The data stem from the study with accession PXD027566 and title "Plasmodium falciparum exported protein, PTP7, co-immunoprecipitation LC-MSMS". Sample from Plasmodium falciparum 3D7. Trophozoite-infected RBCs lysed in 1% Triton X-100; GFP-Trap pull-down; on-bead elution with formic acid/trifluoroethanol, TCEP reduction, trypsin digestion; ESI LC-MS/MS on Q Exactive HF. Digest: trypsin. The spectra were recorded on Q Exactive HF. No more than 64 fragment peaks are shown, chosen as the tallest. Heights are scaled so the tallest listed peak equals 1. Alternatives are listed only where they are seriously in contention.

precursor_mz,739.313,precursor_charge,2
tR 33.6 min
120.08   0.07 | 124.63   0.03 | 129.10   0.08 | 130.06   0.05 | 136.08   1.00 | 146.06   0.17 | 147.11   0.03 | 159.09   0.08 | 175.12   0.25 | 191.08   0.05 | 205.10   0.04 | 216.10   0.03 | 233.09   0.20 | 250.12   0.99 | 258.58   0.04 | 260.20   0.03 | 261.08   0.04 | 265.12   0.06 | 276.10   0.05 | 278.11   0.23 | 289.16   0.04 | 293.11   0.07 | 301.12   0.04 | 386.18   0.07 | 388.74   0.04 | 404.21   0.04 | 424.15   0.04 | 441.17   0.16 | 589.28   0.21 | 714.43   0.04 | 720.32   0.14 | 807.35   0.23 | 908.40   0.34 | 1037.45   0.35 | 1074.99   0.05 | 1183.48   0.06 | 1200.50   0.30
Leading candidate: NYYETSMWNNR
Confidence: 99%
Formula: C64H88N18O21S
Theoretical neutral mass: 1476.6092 Da
Intensity explained: 81%
Bond coverage: 8 of 10
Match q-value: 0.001
Source protein: DNA/RNA-binding protein ALBA2 (ALBA2, Q8IDN4)
Location: 195-205
Taxon: Plasmodium falciparum
Neutral mass: 1476.611 Da
Residues the ladder does not order: N1-Y2, W8-N9
What each peak is:
- immonium Y, 136.08
- immonium W, 159.09
- y1, 175.12
- a2, 250.12
- b2-NH3, 261.08
- int. YE-CO, 265.12
- b2, 278.11
- y2, 289.16
- int. YE, 293.11
- y3-NH3, 386.18
- b3-NH3, 424.15
- b3, 441.17
- y4, 589.28
- y5, 720.32
- y6, 807.35
- y7, 908.40
- y8, 1037.45
- y9-NH3, 1183.48
- y9, 1200.50